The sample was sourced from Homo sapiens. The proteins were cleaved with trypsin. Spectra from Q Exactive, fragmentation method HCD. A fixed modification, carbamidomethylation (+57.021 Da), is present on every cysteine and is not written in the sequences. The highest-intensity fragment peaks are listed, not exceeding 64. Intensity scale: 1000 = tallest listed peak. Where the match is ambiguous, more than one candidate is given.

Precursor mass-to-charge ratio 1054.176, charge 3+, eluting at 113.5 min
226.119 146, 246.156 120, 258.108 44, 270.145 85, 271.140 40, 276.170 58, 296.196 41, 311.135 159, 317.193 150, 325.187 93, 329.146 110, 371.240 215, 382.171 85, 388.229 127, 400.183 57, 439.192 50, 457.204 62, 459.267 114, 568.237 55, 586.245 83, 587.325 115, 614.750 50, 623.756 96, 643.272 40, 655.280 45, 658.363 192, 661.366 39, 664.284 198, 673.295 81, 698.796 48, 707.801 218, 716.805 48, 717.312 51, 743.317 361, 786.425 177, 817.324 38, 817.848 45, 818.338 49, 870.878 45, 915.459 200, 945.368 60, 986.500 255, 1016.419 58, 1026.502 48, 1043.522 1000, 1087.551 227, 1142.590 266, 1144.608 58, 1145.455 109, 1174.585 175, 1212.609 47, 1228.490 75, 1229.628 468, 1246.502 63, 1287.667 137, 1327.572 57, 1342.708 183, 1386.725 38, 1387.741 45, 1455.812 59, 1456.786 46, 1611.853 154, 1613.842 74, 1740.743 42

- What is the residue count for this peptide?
  Residue count: 32.

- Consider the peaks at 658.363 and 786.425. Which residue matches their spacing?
  Between the peaks lies a gap of 128.062, matching glutamine (Q), for which the residue mass is 128.059.

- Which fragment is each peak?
  246.156 (y2), 317.193 (y3), 388.229 (y4), 459.267 (y5), 587.325 (y6), 658.363 (y7), 786.425 (y8), 915.459 (y9), 986.500 (y10), 1043.522 (y11), 1142.590 (y12), 1229.628 (y13), 1342.708 (y14), 329.146 (b3), 400.183 (b4), 457.204 (b5), 586.245 (b6), 945.368 (b9), 1016.419 (b10), 1145.455 (b11), 1246.502 (b12), 1026.502 (y11-17), 311.135 (b3-18), 382.171 (b4-18), 439.192 (b5-18), 568.237 (b6-18), 1228.490 (b12-18), 1327.572 (b13-18), 258.108 (int(EQ)), 271.140 (int(AQA))

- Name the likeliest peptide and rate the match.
    EAQAGETEEAETVSAMALLSVGAEQAQAAAAR [very high, 99%]

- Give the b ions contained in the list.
  b3, b4, b5, b6, b9, b10, b11 and b12.

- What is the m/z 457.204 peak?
  The ion b5 accounts for m/z 457.204: the first 5 residues (EAQAG), charge 1+.